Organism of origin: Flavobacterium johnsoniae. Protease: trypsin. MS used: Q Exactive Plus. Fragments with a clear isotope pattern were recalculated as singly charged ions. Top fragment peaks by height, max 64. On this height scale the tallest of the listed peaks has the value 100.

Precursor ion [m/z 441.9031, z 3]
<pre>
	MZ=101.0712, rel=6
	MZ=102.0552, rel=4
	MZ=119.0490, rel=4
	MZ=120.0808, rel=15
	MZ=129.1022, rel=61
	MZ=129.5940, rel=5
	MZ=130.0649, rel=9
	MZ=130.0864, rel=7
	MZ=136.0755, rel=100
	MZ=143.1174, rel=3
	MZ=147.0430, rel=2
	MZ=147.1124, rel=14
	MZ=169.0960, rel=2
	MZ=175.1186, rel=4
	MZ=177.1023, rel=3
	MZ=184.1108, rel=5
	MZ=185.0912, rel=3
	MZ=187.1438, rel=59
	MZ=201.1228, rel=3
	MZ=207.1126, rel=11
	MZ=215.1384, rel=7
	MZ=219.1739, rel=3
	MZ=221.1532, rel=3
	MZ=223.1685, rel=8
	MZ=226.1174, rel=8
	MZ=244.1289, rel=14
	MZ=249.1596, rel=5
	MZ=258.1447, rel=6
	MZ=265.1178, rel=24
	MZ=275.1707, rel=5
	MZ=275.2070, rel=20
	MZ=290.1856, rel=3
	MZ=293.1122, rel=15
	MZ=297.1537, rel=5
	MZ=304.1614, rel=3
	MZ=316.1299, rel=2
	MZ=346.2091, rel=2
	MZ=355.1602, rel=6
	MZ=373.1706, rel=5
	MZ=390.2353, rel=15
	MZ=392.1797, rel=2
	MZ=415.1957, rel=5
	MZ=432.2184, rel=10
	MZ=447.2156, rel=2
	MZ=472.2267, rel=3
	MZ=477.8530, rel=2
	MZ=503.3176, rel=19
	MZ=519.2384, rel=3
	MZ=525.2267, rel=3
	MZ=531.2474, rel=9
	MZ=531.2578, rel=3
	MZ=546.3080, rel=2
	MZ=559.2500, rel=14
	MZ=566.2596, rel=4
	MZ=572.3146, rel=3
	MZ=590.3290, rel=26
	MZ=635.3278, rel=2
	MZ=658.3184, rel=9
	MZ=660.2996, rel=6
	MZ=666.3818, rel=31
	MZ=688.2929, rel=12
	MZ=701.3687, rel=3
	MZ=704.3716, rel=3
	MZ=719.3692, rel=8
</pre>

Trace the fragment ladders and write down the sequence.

A precursor at m/z 441.9031 with charge 3+ means a neutral mass of 1322.687 Da.

y fragments, read from the C-terminus, starting with one water and one proton (19.018):
y1 147.1124: +128.0946 = K
y2 275.2070: +128.0946 = K
y3 390.2353: +115.0283 = D
y4 503.3176: +113.0823 = L/I
y5 666.3818: +163.0642 = Y
Remaining mass between the last y ion and MH+: 657.31 = residues left unassigned

b ladder, read from the N-terminal end, beginning with a proton (1.007):
b2 244.1289: +243.1216 = a gap, perhaps D + K, or R + S
b3 373.1706: +129.0417 = E
b4 559.2500: +186.0794 = W
b5 658.3184: +99.0684 = V

Sequence with mass gaps: (243.1216 Da)EWVYLDKK. Any L could be I.

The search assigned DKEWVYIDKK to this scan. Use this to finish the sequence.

- DK: calculated 243.122, observed 243.1216
Calculated mass 1322.687 Da; observed 1322.687 Da.

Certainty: 0.99
Assigned peaks: 147.1124 y(1), 275.2070 y(2), 390.2353 y(3), 503.3176 y(4), 666.3818 y(5), 244.1289 b(2), 373.1706 b(3), 559.2500 b(4), 658.3184 b(5), 129.1022 y(1)-H2O, 130.0864 y(1)-NH3, 129.5940 y(2)-NH3^2, 226.1174 b(2)-H2O, 355.1602 b(3)-H2O, 531.2578 a(4), 258.1447 internal KE, 316.1299 internal EW, 392.1797 internal YID, 415.1957 internal EWV, 102.0552 Imm-E, 136.0755 Imm-Y